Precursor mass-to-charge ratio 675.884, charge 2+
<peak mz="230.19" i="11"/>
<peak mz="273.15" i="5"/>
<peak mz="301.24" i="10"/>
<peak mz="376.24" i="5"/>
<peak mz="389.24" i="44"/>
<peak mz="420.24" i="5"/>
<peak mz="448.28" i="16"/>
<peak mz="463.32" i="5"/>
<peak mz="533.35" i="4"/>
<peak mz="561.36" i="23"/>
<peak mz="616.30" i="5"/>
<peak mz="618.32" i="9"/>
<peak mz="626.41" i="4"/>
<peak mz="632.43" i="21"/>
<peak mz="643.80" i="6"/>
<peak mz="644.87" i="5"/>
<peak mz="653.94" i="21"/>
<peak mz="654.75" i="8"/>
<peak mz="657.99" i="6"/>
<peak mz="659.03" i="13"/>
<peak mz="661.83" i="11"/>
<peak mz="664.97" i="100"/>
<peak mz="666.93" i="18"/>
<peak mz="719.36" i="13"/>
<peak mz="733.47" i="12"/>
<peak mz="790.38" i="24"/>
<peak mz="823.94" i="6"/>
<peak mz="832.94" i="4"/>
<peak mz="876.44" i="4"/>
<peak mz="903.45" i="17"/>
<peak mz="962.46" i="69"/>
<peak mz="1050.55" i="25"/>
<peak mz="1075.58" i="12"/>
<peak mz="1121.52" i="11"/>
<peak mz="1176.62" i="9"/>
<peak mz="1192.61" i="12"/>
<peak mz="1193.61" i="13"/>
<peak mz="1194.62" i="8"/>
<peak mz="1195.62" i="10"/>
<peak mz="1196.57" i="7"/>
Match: [+229.1629]-AFLATGGDITR, probability 99%
Modifications: a TMT 6/10/11-plex tag on the N-terminus
Elemental formula: C57[13C]4H100N15[15N]O18
Monoisotopic mass: 1349.7506 Da
Intensity explained: 55%
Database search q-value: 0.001
Protein match: Serine/threonine-protein kinase OSR1 (OXSR1, O95747)
Protein's organism: Homo sapiens
Neutral mass: 1349.753 Da
Order not fixed by the main ion series: G6-D8
Peak assignments: 273.15 [a1], 301.24 [b1], 389.24 [y3], 420.24 [a2], 448.28 [b2], 533.35 [a3], 561.36 [b3 or y5], 618.32 [y6], 632.43 [b4], 666.93 [precursor-H2O^2], 719.36 [y7], 733.47 [b5], 790.38 [y8], 903.45 [y9], 962.46 [b8], 1050.55 [y10], 1075.58 [b9], 1176.62 [b10]

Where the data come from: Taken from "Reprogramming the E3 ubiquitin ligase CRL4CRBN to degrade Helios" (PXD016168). The sample is from Homo sapiens. Sample details: run type: fraction series; strain: Jurkat; material: cells; health: T-cell acute lymphoblastic leukemia cell line; time: 4 hours; tmt channels: vehicle (DMSO) x3, ALV1 1 µM, ALV2 1 µM; fraction: 4. Peptides were generated by digestion with trypsin. Fragment spectra were generated by CID and measured on Orbitrap Fusion Lumos. Fragment m/z values are accurate only to about 0.5.